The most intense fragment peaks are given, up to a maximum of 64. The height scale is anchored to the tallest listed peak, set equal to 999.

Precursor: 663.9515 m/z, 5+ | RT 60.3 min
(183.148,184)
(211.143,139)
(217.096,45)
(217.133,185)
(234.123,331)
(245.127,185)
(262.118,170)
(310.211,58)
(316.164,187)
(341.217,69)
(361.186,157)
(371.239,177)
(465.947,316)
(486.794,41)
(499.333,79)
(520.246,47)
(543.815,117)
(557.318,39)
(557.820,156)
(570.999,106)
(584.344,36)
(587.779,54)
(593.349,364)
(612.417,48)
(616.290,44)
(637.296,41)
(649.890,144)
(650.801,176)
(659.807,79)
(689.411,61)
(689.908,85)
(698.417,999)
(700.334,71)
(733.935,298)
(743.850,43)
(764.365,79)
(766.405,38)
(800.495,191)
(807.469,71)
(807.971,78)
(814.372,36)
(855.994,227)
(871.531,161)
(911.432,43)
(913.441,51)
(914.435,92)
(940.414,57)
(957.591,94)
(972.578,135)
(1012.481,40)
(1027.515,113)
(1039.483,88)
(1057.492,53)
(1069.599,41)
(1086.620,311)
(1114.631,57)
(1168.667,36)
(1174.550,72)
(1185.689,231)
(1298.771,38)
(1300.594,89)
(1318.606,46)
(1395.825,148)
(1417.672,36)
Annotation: {"int. PI-CO": 183.148, "int. PI": 211.143, "int. PF-CO": 217.133, "a2": 234.123, "int. PF": 245.127, "b2": 262.118, "int. PIV": 310.211, "int. PFA": 316.164, "b3": 361.186, "y3": 371.239, "y13^3+": 465.947, "y9^2+": 486.794, "y4": 499.333, "y10^2+": 543.815, "y16^3+": 570.999, "y11-H2O^2+": 584.344, "b10^2+": 587.779, "y11^2+": 593.349, "y5": 612.417, "b11^2+": 616.290, "y12^2+": 649.890, "b12-H2O^2+": 650.801, "b12^2+": 659.807, "y13-H2O^2+": 689.411, "y13-NH3^2+": 689.908, "y13^2+": 698.417, "b13-H2O^2+": 700.334, "y14^2+": 733.935, "b14-H2O^2+": 743.850, "y7": 800.495, "y15^2+": 807.469, "y15^2+ M+1": 807.971, "y16^2+": 855.994, "y8": 871.531, "b8": 914.435, "y9": 972.578, "b9": 1027.515, "y10-NH3": 1069.599, "y10": 1086.620, "y11-NH3": 1168.667, "b10": 1174.550, "y11": 1185.689, "y12": 1298.771, "b12-H2O": 1300.594, "b12": 1318.606, "y13": 1395.825, "b13": 1417.672}
Plausible peptides:
1. NFVLSHTDLM(ox)GSVSTPFAPIVNTATSLKPVR (confident)
Modified residues: oxidation on M10; Formula: C148H239N39O45S; Precursor error: -3.7 ppm; Explained intensity: 87%; Cleavages seen: 21 of 30; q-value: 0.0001

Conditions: Proteins were subjected to digestion with trypsin. Instrument and fragmentation method: Orbitrap Fusion Lumos, HCD.